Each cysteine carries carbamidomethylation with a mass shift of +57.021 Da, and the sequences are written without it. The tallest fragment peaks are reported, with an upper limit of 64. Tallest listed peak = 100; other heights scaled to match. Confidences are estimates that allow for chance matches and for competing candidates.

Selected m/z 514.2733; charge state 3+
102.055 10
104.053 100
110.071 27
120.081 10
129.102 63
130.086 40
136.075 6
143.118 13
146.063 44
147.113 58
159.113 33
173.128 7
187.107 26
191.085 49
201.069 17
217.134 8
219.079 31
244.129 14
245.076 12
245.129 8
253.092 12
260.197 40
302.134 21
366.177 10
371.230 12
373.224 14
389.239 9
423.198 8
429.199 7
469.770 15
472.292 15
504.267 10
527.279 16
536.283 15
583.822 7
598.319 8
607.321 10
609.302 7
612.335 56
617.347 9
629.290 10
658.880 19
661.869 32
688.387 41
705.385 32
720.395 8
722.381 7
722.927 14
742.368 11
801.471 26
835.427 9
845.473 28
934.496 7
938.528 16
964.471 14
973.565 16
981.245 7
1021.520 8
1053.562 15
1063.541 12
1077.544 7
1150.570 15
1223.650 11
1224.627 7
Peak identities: immonium E at 102.055, immonium M at 104.053, immonium H at 110.071, y1-H2O at 129.102, y1-NH3 at 130.086, y1 at 147.113, SV-CO internal at 159.113, SV internal at 187.107, a2 at 191.085, b2-H2O at 201.069, b2 at 219.079, SVG internal at 244.129, DE internal at 245.076, DH internal at 253.092, y2 at 260.197, IDH internal at 366.177, y3-H2O at 371.230, y3 at 389.239, GIDH internal at 423.198, ALDE internal at 429.199, y8^2+ at 469.770, y4 at 504.267, y9^2+ at 527.279, y10^2+ at 583.822, y11^2+ at 612.335, y5 at 617.347, y12^2+ at 661.869, y6 at 688.387, y13^2+ at 705.385, y7 at 801.471, y8 at 938.528, y9 at 1053.562
Potential peptides: {"MSVGIDHLALDEIK": "high, 99%"}
Chemical formula: C67H113N17O22S
Calculated monoisotopic mass: 1539.7967 Da
Error: +0.9 ppm
Intensity explained: 68%
Bond coverage: 13 of 13
Source protein: Glyoxylate reductase/hydroxypyruvate reductase (GRHPR, Q9UBQ7)
Residues: 81-94
Stretches of unproven order: none

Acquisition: The material is from Homo sapiens. Recorded for this sample: method: Q Exactive, LC-MS/MS. Acquired with HCD fragmentation.